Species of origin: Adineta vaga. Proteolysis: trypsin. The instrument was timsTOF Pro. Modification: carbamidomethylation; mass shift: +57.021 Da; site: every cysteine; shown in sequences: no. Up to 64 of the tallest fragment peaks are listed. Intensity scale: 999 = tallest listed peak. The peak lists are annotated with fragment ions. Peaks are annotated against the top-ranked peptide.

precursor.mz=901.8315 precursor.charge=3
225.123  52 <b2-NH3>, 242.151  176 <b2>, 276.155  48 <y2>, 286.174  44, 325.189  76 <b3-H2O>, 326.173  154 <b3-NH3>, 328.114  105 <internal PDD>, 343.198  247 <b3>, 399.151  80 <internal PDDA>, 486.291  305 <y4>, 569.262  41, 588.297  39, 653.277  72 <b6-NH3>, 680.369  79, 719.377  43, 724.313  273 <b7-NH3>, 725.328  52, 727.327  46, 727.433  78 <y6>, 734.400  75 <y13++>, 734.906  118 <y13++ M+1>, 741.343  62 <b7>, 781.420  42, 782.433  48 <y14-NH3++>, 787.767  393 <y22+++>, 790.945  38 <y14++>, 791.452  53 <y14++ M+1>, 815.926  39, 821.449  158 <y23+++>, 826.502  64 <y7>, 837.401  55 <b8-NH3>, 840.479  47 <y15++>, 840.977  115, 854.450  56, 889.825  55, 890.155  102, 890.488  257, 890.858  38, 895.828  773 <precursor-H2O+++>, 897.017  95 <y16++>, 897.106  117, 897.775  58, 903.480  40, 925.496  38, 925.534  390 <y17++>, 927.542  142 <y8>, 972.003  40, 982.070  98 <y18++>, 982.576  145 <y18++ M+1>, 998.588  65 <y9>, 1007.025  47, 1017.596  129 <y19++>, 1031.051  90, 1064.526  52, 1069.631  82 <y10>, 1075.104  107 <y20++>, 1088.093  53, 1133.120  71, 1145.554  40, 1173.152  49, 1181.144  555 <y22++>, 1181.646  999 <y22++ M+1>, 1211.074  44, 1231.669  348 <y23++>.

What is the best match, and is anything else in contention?
1. QLTPDDALGIVLFNHAATVLQPIEK (99%)